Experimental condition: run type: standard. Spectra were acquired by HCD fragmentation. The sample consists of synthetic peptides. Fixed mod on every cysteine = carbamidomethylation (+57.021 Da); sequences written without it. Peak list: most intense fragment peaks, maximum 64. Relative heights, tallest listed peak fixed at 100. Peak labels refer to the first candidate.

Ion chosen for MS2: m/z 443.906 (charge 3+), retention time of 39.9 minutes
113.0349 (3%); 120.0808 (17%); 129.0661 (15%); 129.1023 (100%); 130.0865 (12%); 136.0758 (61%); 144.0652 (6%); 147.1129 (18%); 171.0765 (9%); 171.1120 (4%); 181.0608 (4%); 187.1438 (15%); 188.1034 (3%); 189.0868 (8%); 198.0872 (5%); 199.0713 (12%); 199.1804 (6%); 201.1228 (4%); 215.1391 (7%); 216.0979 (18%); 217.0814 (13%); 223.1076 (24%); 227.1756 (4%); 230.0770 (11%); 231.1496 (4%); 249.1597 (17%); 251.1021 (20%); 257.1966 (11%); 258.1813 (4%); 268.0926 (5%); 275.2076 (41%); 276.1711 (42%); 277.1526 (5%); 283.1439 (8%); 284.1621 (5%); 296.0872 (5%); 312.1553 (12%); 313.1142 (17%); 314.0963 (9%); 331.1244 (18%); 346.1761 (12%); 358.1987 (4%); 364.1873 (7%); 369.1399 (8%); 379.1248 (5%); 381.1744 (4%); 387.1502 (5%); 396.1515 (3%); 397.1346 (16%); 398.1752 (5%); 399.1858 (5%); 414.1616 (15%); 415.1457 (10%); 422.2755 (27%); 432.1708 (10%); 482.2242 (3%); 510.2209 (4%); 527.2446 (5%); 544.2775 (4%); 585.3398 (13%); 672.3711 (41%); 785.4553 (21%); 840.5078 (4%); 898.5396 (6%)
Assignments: {"147.1129": "y1 +K", "275.2076": "y2 +K", "422.2755": "y3 +F", "585.3398": "y4 +Y", "672.3711": "y5 +S", "785.4553": "y6 +L", "898.5396": "y7 +L", "216.0979": "b2 +TN", "331.1244": "b3 +D", "432.1708": "b4 +T", "129.1023": "y1-H2O", "130.0865": "y1-NH3", "257.1966": "y2-H2O", "258.1813": "y2-NH3", "198.0872": "b2-H2O", "199.0713": "b2-NH3", "313.1142": "b3-H2O", "314.0963": "b3-NH3", "414.1616": "b4-H2O", "415.1457": "b4-NH3", "527.2446": "b5-H2O", "188.1034": "a2", "187.1438": "internal TL-CO", "189.0868": "internal DT-CO", "199.1804": "internal LL-CO", "201.1228": "internal LS", "215.1391": "internal TL", "217.0814": "internal DT", "223.1076": "internal SY-CO", "227.1756": "internal LL", "230.0770": "internal ND", "251.1021": "internal SY", "276.1711": "internal FK", "346.1761": "internal LSY-H2O", "364.1873": "internal LSY", "120.0808": "imm F", "136.0758": "imm Y"}
Peptide matches:
1) TNDTLLSYFKK, probability 0.99
Modified residues: none
Calculated monoisotopic mass: 1328.6976 Da
Intensity explained: 80%
Bond coverage: 9 of 10